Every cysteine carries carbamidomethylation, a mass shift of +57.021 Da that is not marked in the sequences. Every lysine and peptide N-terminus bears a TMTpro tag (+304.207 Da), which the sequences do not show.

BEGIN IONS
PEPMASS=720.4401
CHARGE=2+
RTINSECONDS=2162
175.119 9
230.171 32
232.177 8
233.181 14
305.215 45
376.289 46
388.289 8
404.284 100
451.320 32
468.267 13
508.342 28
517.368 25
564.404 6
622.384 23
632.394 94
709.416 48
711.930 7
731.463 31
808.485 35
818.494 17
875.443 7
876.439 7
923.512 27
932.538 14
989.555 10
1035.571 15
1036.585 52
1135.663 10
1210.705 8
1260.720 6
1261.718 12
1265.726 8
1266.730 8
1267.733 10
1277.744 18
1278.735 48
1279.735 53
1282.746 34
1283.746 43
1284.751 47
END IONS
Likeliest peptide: VIDVSNGK (prob. 99%)
Calculated monoisotopic mass: 1438.8641 Da
Mass error: +1.1 ppm
Share of listed intensity explained: 55%
Bonds covered: 7 of 7
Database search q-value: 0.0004
From protein: Quinone oxidoreductase-like protein 1 (CRYZL1, O95825)
Protein positions: 195-202
Protein's organism: Homo sapiens
Fragment matches: 451.320: y1; 508.342: y2; 622.384: y3; 709.416: y4; 808.485: y5; 923.512: y6; 404.284: b1; 517.368: b2; 632.394: b3; 731.463: b4; 818.494: b5; 932.538: b6; 989.555: b7; 376.289: a1; 711.930: prec-NH3 2+; 305.215: tag ion

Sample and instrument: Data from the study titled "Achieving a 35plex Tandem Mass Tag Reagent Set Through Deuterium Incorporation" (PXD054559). Sample source (organism): Homo sapiens. Conditions of this sample: material: cells. Proteolysis: trypsin. The peptide ions were fragmented by HCD.